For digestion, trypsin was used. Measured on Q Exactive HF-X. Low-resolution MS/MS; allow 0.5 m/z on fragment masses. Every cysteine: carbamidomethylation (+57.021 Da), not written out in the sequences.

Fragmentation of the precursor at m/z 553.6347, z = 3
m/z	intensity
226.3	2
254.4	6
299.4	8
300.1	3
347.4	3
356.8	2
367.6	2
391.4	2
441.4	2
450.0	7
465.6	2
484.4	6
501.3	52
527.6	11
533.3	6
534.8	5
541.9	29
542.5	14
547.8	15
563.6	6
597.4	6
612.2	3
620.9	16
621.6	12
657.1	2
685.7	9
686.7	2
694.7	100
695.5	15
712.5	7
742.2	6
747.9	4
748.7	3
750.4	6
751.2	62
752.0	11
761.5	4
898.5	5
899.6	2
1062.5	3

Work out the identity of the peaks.
694.7 = y11(2+), 751.2 = y12(2+), 501.3 = y12(3+), 620.9 = y10(2+), 547.8 = prec-H2O(3+), 685.7 = y11-H2O(2+), 299.4 = y5(2+), 712.5 = y6, 450.0 = y7(2+), 563.6 = y9(2+), 597.4 = y5, 484.4 = y4, 898.5 = y7, 761.5 = b7, 347.4 = y3, 1062.5 = b9, 899.6 = y7 isotope, 657.1 = b11(2+)

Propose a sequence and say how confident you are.
  GTLFDKVWDLHTVK (prob. 99%)

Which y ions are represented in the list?
y3, y4, y5, y6, y7, y9, y10, y11 and y12.

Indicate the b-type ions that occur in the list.
b7, b9 and b11.

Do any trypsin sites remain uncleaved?
Count: 1. Location: after K6.

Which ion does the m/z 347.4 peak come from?
m/z 347.4 represents y3, namely the last 3 residues (TVK), charge 1+.